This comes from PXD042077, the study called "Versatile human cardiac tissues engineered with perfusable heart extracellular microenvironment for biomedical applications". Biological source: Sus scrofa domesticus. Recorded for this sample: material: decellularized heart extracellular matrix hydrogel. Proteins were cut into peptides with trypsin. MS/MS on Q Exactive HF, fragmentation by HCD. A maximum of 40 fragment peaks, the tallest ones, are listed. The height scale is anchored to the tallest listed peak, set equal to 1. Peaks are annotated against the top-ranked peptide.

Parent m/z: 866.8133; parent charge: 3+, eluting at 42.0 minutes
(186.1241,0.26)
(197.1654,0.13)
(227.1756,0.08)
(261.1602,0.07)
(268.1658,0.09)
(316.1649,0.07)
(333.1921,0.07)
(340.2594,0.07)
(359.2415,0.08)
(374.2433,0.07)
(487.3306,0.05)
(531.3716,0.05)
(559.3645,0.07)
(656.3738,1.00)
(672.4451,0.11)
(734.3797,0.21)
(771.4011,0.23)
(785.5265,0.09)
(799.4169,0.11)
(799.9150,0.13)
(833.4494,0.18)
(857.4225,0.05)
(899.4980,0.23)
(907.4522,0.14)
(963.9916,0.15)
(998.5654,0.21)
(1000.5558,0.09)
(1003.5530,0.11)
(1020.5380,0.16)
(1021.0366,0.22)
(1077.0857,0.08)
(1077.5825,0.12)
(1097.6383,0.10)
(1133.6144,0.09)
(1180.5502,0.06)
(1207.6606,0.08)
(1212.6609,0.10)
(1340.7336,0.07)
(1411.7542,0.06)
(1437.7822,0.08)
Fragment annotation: y_3 +ALR = 359.2415 | y_6 +PAE = 656.3738 | y_7 +D = 771.4011 | y_8 +K = 899.4980 | y_9 +V = 998.5654 | y_10 +V = 1097.6383 | y_11 +D = 1212.6609 | y_12 +Q = 1340.7336 | y_13 +A = 1411.7542 | y_15 2+ +GE = 799.4169 | y_17 2+ +TD = 907.4522 | y_18 2+ +I = 963.9916 | y_20 2+ +IL = 1077.0857 | y_21 2+ +L = 1133.6144 | b_1 +[Carbamidomethyl]-K = 186.1241 | b_2 +F = 333.1921 | b_4 +LI = 559.3645 | b_5 +L = 672.4451 | b_6 +I = 785.5265 | b_2-NH3 = 316.1649 | internal LI = 227.1756 | internal FL = 261.1602 | internal LIL = 340.2594 | internal FLI = 374.2433 | internal FLIL = 487.3306 | y_15 2+ isotope = 799.9150 | y_20 2+ isotope = 1077.5825
Candidates, best first: {"[Carbamidomethyl]-KFLILITDGEAQDVVKDPAEALR": "85%", "other": "15%"}
Molecular formula: C116H192N30O37
Matched intensity: 72%
Backbone bonds with an ion: 16 of 22
Neutral mass: 2597.418 Da